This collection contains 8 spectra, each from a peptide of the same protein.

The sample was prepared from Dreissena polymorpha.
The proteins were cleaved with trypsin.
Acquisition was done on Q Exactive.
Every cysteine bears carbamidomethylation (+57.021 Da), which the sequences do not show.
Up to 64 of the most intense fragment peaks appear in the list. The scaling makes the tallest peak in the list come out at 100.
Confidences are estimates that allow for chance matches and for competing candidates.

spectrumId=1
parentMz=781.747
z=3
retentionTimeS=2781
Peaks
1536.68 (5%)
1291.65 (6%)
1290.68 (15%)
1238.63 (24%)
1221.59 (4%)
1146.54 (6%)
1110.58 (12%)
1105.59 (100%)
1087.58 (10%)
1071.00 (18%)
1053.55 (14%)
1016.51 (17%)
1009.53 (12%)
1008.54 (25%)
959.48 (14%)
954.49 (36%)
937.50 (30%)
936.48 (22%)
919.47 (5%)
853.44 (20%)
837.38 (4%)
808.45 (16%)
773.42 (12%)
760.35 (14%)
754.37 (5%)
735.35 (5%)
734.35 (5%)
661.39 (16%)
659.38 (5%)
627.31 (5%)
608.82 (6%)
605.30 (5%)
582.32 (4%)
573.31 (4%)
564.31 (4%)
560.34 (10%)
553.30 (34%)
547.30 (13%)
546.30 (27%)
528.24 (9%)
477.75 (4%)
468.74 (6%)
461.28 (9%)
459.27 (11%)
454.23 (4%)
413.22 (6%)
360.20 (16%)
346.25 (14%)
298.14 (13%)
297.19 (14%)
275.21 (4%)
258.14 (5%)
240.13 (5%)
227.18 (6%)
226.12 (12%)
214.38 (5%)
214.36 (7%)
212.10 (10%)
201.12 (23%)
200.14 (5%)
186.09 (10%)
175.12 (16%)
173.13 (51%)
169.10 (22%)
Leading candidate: GPGLEKDGVTVGQPAEFTVDAKK
Confidence: confident
Also possible: -
Peak assignments: int(PA) (169.10); int(VT-CO) (173.13); int(GQ) (186.09); int(AK) (200.14); int(VT) (201.12); b3 (212.10); int(QP) (226.12); int(EK-H2O) (240.13); int(EK) (258.14); y2 (275.21); int(PAE) (298.14); y3 (346.25); b5 (454.23); y4 (461.28); b10-H2O²⁺ (468.74); b10²⁺ (477.75); y10²⁺ (553.30); y5 (560.34); b6-H2O (564.31); b6 (582.32); y11-NH3²⁺ (608.82); y6 (661.39); b8 (754.37); y7 (808.45); b9 (853.44); b10-H2O (936.48); y8 (937.50); b10 (954.49); y9 (1008.54); b11 (1053.55); y10-H2O (1087.58); y10 (1105.59); b12 (1110.58); b13-NH3 (1221.59); b13 (1238.63); y12 (1290.68)

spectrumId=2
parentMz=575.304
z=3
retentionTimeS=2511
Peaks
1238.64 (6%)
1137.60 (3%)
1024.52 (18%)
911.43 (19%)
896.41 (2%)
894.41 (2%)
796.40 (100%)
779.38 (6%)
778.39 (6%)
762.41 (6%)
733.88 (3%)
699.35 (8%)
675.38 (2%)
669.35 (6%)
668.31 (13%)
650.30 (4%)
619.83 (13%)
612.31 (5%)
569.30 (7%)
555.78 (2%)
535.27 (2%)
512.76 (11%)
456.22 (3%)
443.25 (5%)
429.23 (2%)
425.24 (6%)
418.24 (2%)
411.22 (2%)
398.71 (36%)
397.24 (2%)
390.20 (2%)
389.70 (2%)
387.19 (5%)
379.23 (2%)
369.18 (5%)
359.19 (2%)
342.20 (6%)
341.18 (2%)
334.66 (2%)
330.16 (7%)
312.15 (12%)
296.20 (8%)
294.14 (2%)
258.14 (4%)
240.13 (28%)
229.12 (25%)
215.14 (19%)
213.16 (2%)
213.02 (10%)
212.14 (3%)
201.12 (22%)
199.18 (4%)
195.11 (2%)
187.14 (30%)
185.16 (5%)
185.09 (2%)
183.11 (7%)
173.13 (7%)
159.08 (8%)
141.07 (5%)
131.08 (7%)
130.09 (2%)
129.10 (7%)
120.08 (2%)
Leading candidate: GTVEVTILDPSGHRDK
Confidence: confident
Also possible: -
Peak assignments: y1-H2O (129.10); y1-NH3 (130.09); a2 (131.08); b2-H2O (141.07); b2 (159.08); int(TV-CO) (173.13); int(TV-H2O) (183.11); int(PS) (185.09); int(TI-CO) (187.14); int(TV) (201.12); int(TI) (215.14); int(VE) (229.12); b3-H2O (240.13); b3 (258.14); int(TVE-H2O) (312.15); int(TVE) (330.16); y6-H2O²⁺ (341.18); int(ILD) (342.20); a4 (359.19); b4-H2O (369.18); b4 (387.19); y7-H2O²⁺ (389.70); y7-NH3²⁺ (390.20); y7²⁺ (398.71); y3 (418.24); int(TVEV) (429.23); int(EVTI) (443.25); y8²⁺ (456.22); y9²⁺ (512.76); int(PSGHR) (535.27); y10²⁺ (569.30); y5 (612.31); y11²⁺ (619.83); int(PSGHRD) (650.30); y12²⁺ (669.35); y6 (699.35); y13²⁺ (733.88); y7-H2O (778.39); y7-NH3 (779.38); y7 (796.40); y8-NH3 (894.41); y8 (911.43); y9 (1024.52); y10 (1137.60); y11 (1238.64)

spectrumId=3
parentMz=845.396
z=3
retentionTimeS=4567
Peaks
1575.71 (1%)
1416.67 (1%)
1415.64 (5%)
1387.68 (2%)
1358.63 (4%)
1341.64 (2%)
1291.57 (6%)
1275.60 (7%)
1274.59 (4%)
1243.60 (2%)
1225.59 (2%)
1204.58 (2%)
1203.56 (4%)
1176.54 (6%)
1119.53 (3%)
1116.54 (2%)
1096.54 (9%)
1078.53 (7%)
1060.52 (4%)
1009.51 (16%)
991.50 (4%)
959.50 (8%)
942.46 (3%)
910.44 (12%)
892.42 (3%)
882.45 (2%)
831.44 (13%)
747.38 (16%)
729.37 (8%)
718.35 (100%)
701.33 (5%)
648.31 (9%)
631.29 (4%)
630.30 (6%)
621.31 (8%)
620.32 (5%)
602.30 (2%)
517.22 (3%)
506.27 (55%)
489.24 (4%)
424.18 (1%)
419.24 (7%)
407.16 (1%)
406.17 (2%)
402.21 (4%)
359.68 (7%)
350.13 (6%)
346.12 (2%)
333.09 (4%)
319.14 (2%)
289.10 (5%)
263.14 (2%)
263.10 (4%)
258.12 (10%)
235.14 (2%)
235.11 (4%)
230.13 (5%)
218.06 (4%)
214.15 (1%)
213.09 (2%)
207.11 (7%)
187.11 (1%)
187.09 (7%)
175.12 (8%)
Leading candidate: ENGPHLVYVSFDGCQIPDSPFR
Confidence: confident
Also possible: -
Peak assignments: y1 (175.12); int(SF-CO) (207.11); int(PD) (213.09); int(GC) (218.06); int(SF) (235.11); int(VY-CO) (235.14); int(FD) (263.10); int(VY) (263.14); int(CQ) (289.10); int(DGC) (333.09); int(GCQ) (346.12); int(SFD) (350.13); y6²⁺ (359.68); y3-NH3 (402.21); int(SFDG) (407.16); y3 (419.24); y4-NH3 (489.24); y4 (506.27); b5-H2O (517.22); a6 (620.32); y5 (621.31); b6-H2O (630.30); b6-NH3 (631.29); b6 (648.31); y6-NH3 (701.33); y6 (718.35); b7-H2O (729.37); b7 (747.38); y7 (831.44); a8 (882.45); b8-H2O (892.42); b8 (910.44); y8-NH3 (942.46); y8 (959.50); b9-H2O (991.50); b9 (1009.51); b10-H2O (1078.53); b10 (1096.54); y9 (1119.53); y10 (1176.54); b11-H2O (1225.59); b11 (1243.60); y11 (1291.57); b12 (1358.63); b13 (1415.64); b14 (1575.71)

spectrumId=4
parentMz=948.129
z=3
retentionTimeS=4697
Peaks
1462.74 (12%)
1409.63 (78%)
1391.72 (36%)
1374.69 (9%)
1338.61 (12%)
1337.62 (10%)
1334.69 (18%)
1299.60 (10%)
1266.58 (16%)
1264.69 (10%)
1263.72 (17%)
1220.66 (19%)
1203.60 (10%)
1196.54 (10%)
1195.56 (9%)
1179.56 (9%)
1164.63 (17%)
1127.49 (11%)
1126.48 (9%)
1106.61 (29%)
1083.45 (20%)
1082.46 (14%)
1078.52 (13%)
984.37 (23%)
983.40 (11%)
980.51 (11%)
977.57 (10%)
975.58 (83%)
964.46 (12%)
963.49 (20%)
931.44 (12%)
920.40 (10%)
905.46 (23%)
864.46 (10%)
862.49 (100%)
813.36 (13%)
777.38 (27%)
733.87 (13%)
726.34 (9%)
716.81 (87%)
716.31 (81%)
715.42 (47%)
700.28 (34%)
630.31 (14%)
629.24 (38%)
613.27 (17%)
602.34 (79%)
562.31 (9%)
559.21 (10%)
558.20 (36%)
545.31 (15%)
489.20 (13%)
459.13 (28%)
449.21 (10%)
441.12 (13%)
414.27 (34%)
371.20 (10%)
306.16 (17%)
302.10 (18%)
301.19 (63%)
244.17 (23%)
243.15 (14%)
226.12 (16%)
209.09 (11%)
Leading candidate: NKQCVFSVDTSNAGNNMLFIGMIGPK
Confidence: confident
Also possible: -
Peak assignments: b2-NH3 (226.12); b2 (243.15); y2 (244.17); y3 (301.19); b3 (371.20); y4 (414.27); y5 (545.31); y6 (602.34); b5-NH3 (613.27); b5 (630.31); y7 (715.42); b13²⁺ (726.34); b6 (777.38); y8 (862.49); y18-H2O²⁺ (931.44); b8 (963.49); y9 (975.58); b9 (1078.52); y10 (1106.61); b10 (1179.56); y11 (1220.66); b11 (1266.58); y12 (1334.69); y13-NH3 (1374.69); y13 (1391.72); y14 (1462.74)

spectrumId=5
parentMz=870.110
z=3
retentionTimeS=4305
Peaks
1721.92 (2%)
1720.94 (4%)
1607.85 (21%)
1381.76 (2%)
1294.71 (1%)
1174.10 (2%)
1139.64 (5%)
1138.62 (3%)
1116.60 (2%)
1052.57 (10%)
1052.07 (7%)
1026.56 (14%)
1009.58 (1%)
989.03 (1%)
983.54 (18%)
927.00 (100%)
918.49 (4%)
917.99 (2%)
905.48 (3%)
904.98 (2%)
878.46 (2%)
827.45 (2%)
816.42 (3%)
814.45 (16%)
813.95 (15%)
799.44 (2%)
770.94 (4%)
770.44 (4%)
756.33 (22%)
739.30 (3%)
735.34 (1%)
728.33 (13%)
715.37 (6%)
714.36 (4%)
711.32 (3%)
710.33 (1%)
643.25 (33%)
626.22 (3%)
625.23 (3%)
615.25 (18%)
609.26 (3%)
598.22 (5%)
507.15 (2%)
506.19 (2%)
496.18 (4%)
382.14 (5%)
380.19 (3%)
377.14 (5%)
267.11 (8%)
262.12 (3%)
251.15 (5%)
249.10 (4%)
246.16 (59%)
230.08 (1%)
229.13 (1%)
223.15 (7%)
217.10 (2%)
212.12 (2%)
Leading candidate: FNDEHIPESPFRIPITPSIGDAR
Confidence: confident
Also possible: -
Peak assignments: int(HI-CO) (223.15); y2-NH3 (229.13); int(ND) (230.08); y2 (246.16); int(EH-H2O) (249.10); int(HI) (251.15); b2 (262.12); int(EH) (267.11); b3 (377.14); int(EHI) (380.19); int(DEH) (382.14); int(NDEH) (496.18); b4 (506.19); a5 (615.25); b5-H2O (625.23); b5-NH3 (626.22); b5 (643.25); int(PESPFR) (714.36); y7 (715.37); a6 (728.33); b12²⁺ (735.34); b6-NH3 (739.30); b6 (756.33); y14²⁺ (770.44); y14²⁺ 13C (770.94); y15²⁺ (813.95); y15²⁺ 13C (814.45); y8 (816.42); y16²⁺ (878.46); y17-H2O²⁺ (917.99); y17-NH3²⁺ (918.49); y17²⁺ (927.00); y18²⁺ (983.54); y10 (1026.56); y19²⁺ (1052.07); y19²⁺ 13C (1052.57); y20²⁺ (1116.60); y11 (1139.64); y21²⁺ (1174.10)

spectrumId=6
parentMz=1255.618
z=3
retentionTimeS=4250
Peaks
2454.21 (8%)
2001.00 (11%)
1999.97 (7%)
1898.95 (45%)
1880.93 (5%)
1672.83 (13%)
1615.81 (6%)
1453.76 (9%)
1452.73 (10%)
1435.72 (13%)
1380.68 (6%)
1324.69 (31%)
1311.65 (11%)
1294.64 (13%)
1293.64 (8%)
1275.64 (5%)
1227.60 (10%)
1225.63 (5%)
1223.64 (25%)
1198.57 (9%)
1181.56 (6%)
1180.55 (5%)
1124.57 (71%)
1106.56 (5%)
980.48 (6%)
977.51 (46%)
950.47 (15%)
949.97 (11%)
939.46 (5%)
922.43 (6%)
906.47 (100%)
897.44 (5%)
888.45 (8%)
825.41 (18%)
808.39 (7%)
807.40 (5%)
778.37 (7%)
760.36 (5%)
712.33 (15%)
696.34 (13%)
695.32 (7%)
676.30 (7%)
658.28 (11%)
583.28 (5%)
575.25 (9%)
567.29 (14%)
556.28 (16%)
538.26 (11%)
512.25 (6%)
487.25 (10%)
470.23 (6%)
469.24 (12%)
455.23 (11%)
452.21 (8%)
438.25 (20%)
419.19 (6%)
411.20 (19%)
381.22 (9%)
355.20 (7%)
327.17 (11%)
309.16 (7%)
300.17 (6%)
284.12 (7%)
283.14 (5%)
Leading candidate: VTATNPQGQTAELPTQQTPEGYQTVFAPLEEGPHK
Confidence: confident
Also possible: -
Peak assignments: int(PQG) (283.14); int(PEG) (284.12); int(PTQ-H2O) (309.16); int(PTQ) (327.17); b4-H2O (355.20); y3 (381.22); int(PQGQ) (411.20); y4 (438.25); int(PTQQ) (455.23); b5-H2O (469.24); b5-NH3 (470.23); b5 (487.25); int(PQGQT) (512.25); int(PTQQT) (556.28); y5 (567.29); int(PEGYQ) (575.25); int(PQGQTA) (583.28); int(PEGYQT) (676.30); y6 (696.34); y8-H2O (888.45); b9 (897.44); y8 (906.47); y17²⁺ (949.97); y17²⁺ 13C (950.47); y9 (977.51); b10-H2O (980.48); y10-H2O (1106.56); y10 (1124.57); b12-H2O (1180.55); b12-H2O 13C (1181.56); b12 (1198.57); y11 (1223.64); y22²⁺ (1227.60); y23-NH3²⁺ (1275.64); b13-H2O (1293.64); b13-NH3 (1294.64); b13 (1311.65); y12 (1324.69); y13-NH3 (1435.72); y14 (1615.81); y15 (1672.83); y17-H2O (1880.93); y17 (1898.95); y18 (1999.97); y22 (2454.21)

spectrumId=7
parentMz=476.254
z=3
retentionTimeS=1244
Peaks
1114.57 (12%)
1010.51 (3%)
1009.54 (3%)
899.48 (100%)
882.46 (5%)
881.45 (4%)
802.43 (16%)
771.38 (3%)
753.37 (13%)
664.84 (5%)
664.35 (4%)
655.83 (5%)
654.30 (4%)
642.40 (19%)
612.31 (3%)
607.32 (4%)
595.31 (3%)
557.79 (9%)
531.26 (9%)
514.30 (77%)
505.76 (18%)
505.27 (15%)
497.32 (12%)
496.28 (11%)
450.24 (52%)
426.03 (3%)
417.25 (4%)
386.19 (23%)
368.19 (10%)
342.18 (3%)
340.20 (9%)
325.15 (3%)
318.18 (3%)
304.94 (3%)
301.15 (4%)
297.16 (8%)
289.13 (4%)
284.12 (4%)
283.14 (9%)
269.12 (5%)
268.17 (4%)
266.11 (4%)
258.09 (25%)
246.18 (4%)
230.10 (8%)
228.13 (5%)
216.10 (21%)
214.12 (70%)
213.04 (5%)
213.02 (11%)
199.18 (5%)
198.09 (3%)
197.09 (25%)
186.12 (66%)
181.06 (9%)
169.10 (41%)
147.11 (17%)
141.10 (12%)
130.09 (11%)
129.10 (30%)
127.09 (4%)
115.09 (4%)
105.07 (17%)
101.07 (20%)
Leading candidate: VNVSQPCKPGNVK
Confidence: confident
Also possible: -
Peak assignments: immonium Q (101.07); y1-H2O (129.10); y1-NH3 (130.09); y1 (147.11); a2 (186.12); b2-NH3 (197.09); int(SQ-H2O) (198.09); b2 (214.12); int(SQ) (216.10); int(PC-CO) (230.10); y2 (246.18); int(PC) (258.09); int(PGN) (269.12); int(NVS-H2O) (283.14); int(CK) (289.13); int(NVS) (301.15); int(PGNV) (368.19); int(PCK) (386.19); y4 (417.25); y8²⁺ (450.24); b9²⁺ (505.76); y5 (514.30); y10²⁺ (557.79); y11²⁺ (607.32); y6 (642.40); int(PCKPGN) (654.30); y12-NH3²⁺ (655.83); y12²⁺ (664.35); y12²⁺ 13C (664.84); y7 (802.43); y8-NH3 (882.46); y8 (899.48); b9 (1010.51); y10 (1114.57)

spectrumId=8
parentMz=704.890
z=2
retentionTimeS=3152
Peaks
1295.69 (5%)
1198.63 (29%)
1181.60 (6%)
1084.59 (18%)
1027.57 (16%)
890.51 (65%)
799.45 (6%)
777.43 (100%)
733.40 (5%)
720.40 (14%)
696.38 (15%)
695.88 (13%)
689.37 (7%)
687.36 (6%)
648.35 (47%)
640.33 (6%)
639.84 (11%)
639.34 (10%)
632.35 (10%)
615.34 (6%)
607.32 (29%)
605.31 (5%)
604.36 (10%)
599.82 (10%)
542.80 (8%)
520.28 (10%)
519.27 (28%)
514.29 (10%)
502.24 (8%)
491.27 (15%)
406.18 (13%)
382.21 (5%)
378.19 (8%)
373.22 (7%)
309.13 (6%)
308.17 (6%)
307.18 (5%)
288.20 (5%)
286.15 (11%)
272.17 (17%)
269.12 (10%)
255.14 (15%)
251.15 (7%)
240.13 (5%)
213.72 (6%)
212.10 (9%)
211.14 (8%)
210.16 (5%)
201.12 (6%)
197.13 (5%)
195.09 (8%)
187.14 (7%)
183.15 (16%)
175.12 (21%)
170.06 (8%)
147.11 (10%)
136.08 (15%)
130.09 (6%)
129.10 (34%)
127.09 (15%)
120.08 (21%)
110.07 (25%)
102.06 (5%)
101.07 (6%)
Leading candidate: LPNGHLGISFTPR
Confidence: confident
Also possible: -
Peak assignments: immonium H (110.07); immonium F (120.08); y1 (175.12); a2 (183.15); int(GH) (195.09); int(IS) (201.12); b2 (211.14); int(PN) (212.10); int(HL) (251.15); y2-NH3 (255.14); int(PNG) (269.12); y2 (272.17); b3-H2O (307.18); int(GHL) (308.17); int(NGH) (309.13); y3 (373.22); b4 (382.21); int(PNGH) (406.18); a5 (491.27); b5-NH3 (502.24); y9²⁺ (514.29); b5 (519.27); y10²⁺ (542.80); y11²⁺ (599.82); a6 (604.36); y5 (607.32); b6 (632.35); y12-H2O²⁺ (639.34); y12-NH3²⁺ (639.84); y12²⁺ (648.35); b7 (689.37); parent-H2O²⁺ (695.88); parent-NH3²⁺ (696.38); y6 (720.40); y7 (777.43); y8 (890.51); y9 (1027.57); y10 (1084.59); y11-NH3 (1181.60); y11 (1198.63); y12 (1295.69)

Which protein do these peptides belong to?
Uncharacterized protein (DPMN_118122, A0A9D4JN80).